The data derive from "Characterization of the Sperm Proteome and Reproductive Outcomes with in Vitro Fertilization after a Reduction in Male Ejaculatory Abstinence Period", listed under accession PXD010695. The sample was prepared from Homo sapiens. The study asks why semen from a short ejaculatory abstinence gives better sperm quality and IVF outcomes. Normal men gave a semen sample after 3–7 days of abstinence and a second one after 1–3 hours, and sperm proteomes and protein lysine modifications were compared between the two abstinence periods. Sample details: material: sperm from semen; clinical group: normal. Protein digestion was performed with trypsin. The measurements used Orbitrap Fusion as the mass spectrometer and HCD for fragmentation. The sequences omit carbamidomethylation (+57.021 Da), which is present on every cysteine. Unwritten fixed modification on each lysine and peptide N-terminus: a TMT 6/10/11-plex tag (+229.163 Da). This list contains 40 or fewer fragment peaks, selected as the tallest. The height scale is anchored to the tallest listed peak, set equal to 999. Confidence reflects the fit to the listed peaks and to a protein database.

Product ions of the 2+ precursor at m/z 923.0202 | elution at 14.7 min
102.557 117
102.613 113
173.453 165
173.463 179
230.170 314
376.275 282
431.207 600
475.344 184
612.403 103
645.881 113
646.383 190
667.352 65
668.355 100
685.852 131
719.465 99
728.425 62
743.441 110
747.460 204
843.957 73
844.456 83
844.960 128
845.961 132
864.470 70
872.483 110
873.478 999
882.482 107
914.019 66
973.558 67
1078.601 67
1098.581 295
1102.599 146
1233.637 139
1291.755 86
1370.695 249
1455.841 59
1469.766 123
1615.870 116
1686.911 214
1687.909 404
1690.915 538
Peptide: CKPEEMHVK
Probability correct: 0.99
Modified residues: only the fixed ones
Chemical formula: C72[13C]12H140N17[15N]3O21S2
Precursor mass error: +0.1 ppm
Matched intensity: 37%
Bond coverage: 7 of 8
Species: Homo sapiens
Precursor neutral mass: 1844.026 Da
Order not shown by the fragments: P3-E4
Annotated peaks:
102.557 117 unassigned
102.613 113 unassigned
173.453 165 unassigned
173.463 179 unassigned
230.170 314 intact tag
376.275 282 y1
431.207 600 unassigned
475.344 184 y2
612.403 103 y3
645.881 113 unassigned
646.383 190 unassigned
667.352 65 unassigned
668.355 100 unassigned
685.852 131 b7²⁺
719.465 99 a2
728.425 62 y8²⁺
743.441 110 y4
747.460 204 b2
843.957 73 unassigned
844.456 83 unassigned
844.960 128 unassigned
845.961 132 unassigned
864.470 70 unassigned
872.483 110 y5
873.478 999 unassigned
882.482 107 unassigned
914.019 66 precursor-H2O²⁺
973.558 67 b4
1078.601 67 unassigned
1098.581 295 y7
1102.599 146 b5
1233.637 139 b6
1291.755 86 unassigned
1370.695 249 b7
1455.841 59 y8
1469.766 123 b8
1615.870 116 unassigned
1686.911 214 unassigned
1687.909 404 unassigned
1690.915 538 unassigned